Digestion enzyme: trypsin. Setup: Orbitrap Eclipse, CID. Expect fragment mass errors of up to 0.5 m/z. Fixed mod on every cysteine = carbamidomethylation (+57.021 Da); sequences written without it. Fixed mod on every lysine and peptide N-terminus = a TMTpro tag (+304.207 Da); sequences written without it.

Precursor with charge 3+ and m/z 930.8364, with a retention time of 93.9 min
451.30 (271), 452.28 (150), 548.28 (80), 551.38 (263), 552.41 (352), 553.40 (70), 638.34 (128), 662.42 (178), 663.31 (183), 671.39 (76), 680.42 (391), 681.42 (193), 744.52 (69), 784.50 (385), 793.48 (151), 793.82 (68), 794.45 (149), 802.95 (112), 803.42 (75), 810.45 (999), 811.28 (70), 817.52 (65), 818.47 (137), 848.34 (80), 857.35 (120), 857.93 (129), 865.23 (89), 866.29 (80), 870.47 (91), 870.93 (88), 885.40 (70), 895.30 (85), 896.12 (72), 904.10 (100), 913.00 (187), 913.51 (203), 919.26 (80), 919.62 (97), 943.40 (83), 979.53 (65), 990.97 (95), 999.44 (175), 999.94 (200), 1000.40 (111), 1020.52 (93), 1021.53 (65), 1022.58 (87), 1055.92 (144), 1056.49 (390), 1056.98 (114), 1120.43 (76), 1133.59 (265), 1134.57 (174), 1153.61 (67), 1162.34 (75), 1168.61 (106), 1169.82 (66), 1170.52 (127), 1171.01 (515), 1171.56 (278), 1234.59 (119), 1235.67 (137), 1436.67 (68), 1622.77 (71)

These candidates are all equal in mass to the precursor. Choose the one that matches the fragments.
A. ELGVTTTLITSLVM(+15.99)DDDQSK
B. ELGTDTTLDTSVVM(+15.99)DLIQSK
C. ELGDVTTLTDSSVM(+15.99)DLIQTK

Choice C (ELGDVTTLTDSSVM(+15.99)DLIQTK).

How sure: 99%
Annotation:
- 451.30: y1
- 552.41: y2
- 680.42: y3
- 793.48: y4
- 1168.61: y7
- 818.47: b5
- 919.62: b6
- 1020.52: b7
- 1133.59: b8
- 1234.59: b9
- 1436.67: b11
- 1622.77: b13
- 885.40: b14++
- 943.40: b15++
- 999.94: b16++
- 1056.49: b17++
- 1171.01: b19++
- 662.42: y3-H2O
- 663.31: y3-NH3
- 802.95: b13-H2O++
- 553.40: y2 isotope
- 681.42: y3 isotope
- 1134.57: b8 isotope